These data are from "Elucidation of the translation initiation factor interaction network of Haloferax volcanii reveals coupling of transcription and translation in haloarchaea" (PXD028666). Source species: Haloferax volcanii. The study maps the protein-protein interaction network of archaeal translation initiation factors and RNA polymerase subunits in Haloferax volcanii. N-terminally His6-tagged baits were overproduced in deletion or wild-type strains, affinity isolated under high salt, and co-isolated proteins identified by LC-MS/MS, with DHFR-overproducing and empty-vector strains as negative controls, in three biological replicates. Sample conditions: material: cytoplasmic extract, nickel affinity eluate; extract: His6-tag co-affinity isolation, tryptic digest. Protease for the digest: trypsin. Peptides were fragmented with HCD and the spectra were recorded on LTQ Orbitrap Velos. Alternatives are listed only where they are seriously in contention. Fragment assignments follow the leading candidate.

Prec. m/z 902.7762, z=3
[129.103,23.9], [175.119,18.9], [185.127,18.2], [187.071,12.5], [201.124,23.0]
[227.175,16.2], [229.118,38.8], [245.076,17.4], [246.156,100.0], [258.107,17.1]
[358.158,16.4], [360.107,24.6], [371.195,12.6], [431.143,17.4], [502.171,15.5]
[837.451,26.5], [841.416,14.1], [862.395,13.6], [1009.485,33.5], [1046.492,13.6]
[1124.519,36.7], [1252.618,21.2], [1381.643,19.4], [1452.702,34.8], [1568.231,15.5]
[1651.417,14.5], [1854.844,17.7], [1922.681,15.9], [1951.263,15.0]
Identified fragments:
* 175.119 = y1 +R
* 246.156 = y2 +A
* 837.451 = y7
* 1009.485 = y9 +GD
* 1124.519 = y10 +D
* 1252.618 = y11 +K
* 1381.643 = y12 +E
* 1452.702 = y13 +A
* 862.395 = y16²⁺ +DGV
* 229.118 = b2 +LD
* 358.158 = b3 +E
* 841.416 = b8
* 201.124 = a2
* 185.127 = int AL
* 187.071 = int DA
* 227.175 = int LL
* 245.076 = int DE
* 258.107 = int DAA
* 431.143 = int DEDA
Proposed sequence: LDEDAALLAADGVAEKDGDTYVIDAR
Probability: 90%
Next best: none close
Modified residues: none | Bond coverage: 12 of 25 | From protein: Large ribosomal subunit protein uL15 (rpl15, A0A6C0UYD0) | Organism: Haloferax volcanii